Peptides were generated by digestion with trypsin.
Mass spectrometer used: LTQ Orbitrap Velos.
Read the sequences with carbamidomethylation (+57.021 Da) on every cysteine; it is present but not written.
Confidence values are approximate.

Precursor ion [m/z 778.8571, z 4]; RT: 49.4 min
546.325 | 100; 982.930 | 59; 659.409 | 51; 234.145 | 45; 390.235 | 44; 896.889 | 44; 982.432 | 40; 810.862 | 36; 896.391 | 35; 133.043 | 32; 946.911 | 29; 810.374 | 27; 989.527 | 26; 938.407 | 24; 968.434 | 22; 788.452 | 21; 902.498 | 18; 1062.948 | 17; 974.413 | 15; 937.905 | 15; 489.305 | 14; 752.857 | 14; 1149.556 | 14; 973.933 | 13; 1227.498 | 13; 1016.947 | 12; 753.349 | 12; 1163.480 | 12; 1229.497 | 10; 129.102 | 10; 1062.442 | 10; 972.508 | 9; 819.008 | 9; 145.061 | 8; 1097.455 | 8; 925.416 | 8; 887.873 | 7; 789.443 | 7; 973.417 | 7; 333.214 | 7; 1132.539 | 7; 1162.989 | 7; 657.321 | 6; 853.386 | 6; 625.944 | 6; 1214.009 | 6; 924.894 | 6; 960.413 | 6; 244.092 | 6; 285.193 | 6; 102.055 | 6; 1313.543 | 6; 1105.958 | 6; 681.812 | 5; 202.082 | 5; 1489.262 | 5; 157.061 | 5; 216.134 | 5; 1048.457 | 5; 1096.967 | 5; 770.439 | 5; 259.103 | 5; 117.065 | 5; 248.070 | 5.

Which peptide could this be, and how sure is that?
SGNCYLDIRPRGDN(+0.98)GDTACSNEIGVGVSK (0.90)

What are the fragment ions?
102.055: immonium E
117.065: a2
129.102: y1-H2O
133.043: immonium C(cam)
145.061: b2
202.082: SN internal
216.134: y2-H2O
234.145: y2
244.092: NE internal
248.070: CS internal
259.103: b3
333.214: y3
390.235: y4
489.305: y5
546.325: y6
659.409: y7
752.857: b13(2+)
770.439: y8-H2O
788.452: y8
810.374: b14(2+)
887.873: b16-NH3(2+)
896.391: b16(2+)
896.889: b16(2+) iso1
902.498: y9
937.905: b17-H2O(2+)
938.407: b17-NH3(2+)
946.911: b17(2+)
972.508: y10-NH3
973.417: b18-H2O(2+)
982.432: b18(2+)
982.930: b18(2+) iso1
989.527: y10
1062.442: b19(2+)
1062.948: b19(2+) iso1
1096.967: b20-H2O(2+)
1097.455: b20-NH3(2+)
1105.958: b20(2+)
1132.539: y11-NH3
1149.556: y11
1162.989: b21(2+)
1163.480: b21(2+) iso1
1227.498: b22(2+)

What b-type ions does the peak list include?
b2, b3, b13, b14, b16, b17, b18, b19, b20, b21 and b22.

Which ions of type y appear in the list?
y2, y3, y4, y5, y6, y7, y8, y9, y10 and y11.

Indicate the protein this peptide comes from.
Fibrillin-1 (Fbn1, Q61554), residues 1533 to 1561.